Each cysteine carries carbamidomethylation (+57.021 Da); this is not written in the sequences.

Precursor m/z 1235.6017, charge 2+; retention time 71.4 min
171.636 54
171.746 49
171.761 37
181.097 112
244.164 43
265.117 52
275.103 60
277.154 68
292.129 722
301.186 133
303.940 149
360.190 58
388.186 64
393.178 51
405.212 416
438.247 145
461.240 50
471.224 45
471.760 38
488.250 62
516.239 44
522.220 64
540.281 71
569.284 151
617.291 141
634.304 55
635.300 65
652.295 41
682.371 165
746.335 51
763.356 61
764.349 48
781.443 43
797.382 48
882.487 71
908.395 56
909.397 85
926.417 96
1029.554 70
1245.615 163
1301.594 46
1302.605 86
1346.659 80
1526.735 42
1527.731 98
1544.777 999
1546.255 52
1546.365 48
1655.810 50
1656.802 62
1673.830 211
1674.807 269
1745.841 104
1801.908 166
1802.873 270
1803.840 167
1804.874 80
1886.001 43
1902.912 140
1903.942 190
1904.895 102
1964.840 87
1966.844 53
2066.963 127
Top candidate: YQLYTGAEPTTSEFTVLMHGPK
Posterior probability: 99%
Modifications: none
Precursor error: +0.1 ppm
Matched intensity: 59%
Bonds covered: 16 of 21
Observed mass: 2469.189 Da
Order not shown by the fragments: Y1-Q2, G6-A7, P9-T10, S12-E13, P21-K22
What each peak is:
244.164  y2
301.186  y3
438.247  y4
569.284  y5
682.371  y6
781.443  y7
882.487  y8
1029.554  y9
1245.615  y11
1346.659  y12
1544.777  y14
1673.830  y15
1801.908  y17
1902.912  y18
292.129  b2
405.212  b3
797.382  b7
926.417  b8
1527.731  y14-NH3
1655.810  y15-H2O
1656.802  y15-NH3
275.103  b2-NH3
388.186  b3-NH3
652.295  b5-NH3
909.397  b8-NH3
265.117  internal YT
277.154  internal LY
393.178  internal YTGA

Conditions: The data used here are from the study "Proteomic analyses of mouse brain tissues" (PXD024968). Source organism: Mus musculus. Digestion of the proteins employed trypsin. Acquisition details: instrument Q Exactive HF, fragmentation HCD.